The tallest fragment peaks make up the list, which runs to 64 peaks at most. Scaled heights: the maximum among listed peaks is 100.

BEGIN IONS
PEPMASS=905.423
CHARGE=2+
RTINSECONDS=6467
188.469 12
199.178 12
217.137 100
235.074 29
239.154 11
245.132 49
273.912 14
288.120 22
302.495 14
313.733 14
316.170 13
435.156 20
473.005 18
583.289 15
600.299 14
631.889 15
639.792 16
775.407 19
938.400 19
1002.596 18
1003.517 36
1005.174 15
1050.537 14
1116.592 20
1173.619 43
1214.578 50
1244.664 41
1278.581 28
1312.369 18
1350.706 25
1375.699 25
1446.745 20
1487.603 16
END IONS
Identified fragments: y7 at 775.407, y9 at 1003.517, y10 at 1116.592, y11 at 1173.619, y12 at 1244.664, y13 at 1375.699, y14 at 1446.745, b2 at 235.074, b4 at 435.156, int. SEA at 288.120
Rank 1: M[Oxidation]SEAMAGLVETSNNLAR (firm, 99%)
Modifications: oxidation on M1
Molecular formula: C72H124N22O28S2
Calculated monoisotopic mass: 1808.8397 Da
Matched intensity: 35%
Bond coverage: 8 of 16
Organism: Chlorobaculum tepidum
Stretches of unproven order: M1-S2, V9-E10, T11-R17

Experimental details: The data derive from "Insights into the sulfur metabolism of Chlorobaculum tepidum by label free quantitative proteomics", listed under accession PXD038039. Sampled organism(s): Chlorobaculum tepidum TLS. Sample details: material: whole cell lysate; time: 40 hours post incubation. The protease used was trypsin. Peptides were fragmented with HCD.